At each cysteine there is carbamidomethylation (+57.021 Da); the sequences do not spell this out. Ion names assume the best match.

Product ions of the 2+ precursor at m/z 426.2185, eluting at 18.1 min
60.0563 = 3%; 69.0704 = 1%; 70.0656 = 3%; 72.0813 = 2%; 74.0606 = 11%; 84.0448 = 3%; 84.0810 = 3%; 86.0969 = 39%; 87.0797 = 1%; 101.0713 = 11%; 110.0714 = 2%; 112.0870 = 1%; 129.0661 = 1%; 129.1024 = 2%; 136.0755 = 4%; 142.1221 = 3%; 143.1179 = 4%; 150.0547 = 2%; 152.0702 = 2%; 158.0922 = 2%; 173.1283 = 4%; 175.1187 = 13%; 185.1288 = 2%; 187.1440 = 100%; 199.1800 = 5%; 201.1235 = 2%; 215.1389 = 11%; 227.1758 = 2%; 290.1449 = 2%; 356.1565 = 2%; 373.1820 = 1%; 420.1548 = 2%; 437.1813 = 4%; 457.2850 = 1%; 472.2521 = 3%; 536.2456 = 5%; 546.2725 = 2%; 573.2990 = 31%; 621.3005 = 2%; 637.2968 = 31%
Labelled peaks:
  175.12 y1
  290.14 y2
  437.18 y3
  536.25 y4
  637.30 y5
  215.14 b2
  158.09 y1-NH3
  373.18 y3-CH4SO
  420.15 y3-NH3
  472.25 y4-CH4SO
  573.30 y5-CH4SO
  74.06 a1
  187.14 a2
  173.13 internal TV-CO
  201.12 internal TV
  72.08 immonium V
  86.10 immonium L/I
  112.09 immonium R-NH3
Possible identities:
* TITVM(+15.99)DR (firm, 99%)
Formula: C34H62N10O13S | Error: +0.7 ppm | Explained intensity: 81% | Protein: Pyruvate:ferredoxin oxidoreductase (nifJ, E6MEU9) | Residues the ladder does not order: T1-I2

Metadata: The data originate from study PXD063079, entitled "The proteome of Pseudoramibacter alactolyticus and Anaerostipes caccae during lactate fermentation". The study covers Anaerostipes caccae and Pseudoramibacter alactolyticus. Sample details: material: cells; time: mid-exponential phase. Proteolysis was carried out with trypsin. Acquisition: HCD on Q Exactive.